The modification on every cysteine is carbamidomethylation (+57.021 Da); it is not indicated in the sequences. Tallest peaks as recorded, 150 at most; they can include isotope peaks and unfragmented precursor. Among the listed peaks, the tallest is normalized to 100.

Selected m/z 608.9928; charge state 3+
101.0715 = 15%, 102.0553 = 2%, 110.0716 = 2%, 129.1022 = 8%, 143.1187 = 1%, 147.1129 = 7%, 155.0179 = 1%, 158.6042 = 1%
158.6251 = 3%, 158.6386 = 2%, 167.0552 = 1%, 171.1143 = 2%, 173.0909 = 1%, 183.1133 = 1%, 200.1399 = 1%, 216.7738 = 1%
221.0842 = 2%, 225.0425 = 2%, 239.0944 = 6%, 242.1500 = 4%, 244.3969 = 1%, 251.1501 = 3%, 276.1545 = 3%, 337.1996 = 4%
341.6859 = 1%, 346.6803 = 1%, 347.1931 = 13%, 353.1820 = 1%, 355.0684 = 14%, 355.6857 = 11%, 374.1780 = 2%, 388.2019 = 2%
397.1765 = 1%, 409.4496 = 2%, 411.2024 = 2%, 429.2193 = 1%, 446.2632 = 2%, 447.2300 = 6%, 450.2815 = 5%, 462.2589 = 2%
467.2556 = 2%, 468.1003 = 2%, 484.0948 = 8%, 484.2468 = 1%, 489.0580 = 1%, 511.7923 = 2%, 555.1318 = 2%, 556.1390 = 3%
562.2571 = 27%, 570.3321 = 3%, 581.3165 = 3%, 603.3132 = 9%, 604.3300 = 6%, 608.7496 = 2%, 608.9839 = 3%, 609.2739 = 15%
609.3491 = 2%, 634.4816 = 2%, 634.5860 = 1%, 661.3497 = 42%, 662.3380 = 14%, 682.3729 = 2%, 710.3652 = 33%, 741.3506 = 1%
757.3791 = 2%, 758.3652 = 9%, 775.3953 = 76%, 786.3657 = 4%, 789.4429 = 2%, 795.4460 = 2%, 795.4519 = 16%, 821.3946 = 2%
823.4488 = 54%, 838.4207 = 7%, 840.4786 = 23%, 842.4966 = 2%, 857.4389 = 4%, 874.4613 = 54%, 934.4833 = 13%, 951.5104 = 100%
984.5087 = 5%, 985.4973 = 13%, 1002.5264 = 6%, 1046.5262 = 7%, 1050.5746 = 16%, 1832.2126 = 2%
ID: KAHLMEIQVNGGTVAEK (prob. 99%)
Calculated mass: 1823.9564 Da; Matched intensity: 74%; Bond coverage: 14 of 16; Source protein: Large ribosomal subunit protein uL3 (RPL3, P39023); Residues: 177-193; Organism: Homo sapiens; Order taken from the database: K1-A2, G12-T13
Fragment ions:
ion	m/z
y1 +K	147.1129
y2 +E	276.1545
y3 +A	347.1931
y4 +V	446.2632
y6 +GT	604.3300
y7 +G	661.3497
y8 +N	775.3953
y8++	388.2019
y9 +V	874.4613
y10 +Q	1002.5264
b2 +KA	200.1399
b3 +H	337.1996
b4 +L	450.2815
b5 +M	581.3165
b6 +E	710.3652
b6++	355.6857
b7 +I	823.4488
b8 +Q	951.5104
b9 +V	1050.5746
y1-H2O	129.1022
y8-H2O	757.3791
y8-NH3	758.3652
y9-NH3	857.4389
y9-NH3++	429.2193
y10-H2O	984.5087
y10-NH3	985.4973
b2-NH3	183.1133
b6-H2O++	346.6803
b8-NH3	934.4833
b8-H2O++	467.2556
a6	682.3729
a7	795.4519
precursor-NH3+++	603.3132
internal VA-CO	143.1187
internal VA	171.1143
internal IQ	242.1500
internal HL	251.1501
immonium Q	101.0715
immonium E	102.0553
immonium H	110.0716

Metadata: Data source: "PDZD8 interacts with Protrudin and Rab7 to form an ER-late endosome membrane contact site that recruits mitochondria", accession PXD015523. Organism of origin: Homo sapiens. Conditions of this sample: strain: HCT116; material: cells; treatment: DSP crosslinking; extract: immunoprecipitation, on-bead tryptic digest. The sample was digested using trypsin. Data acquired on Q Exactive Plus. Fragment peaks have been charge-reduced to 1+ wherever their charge could be determined.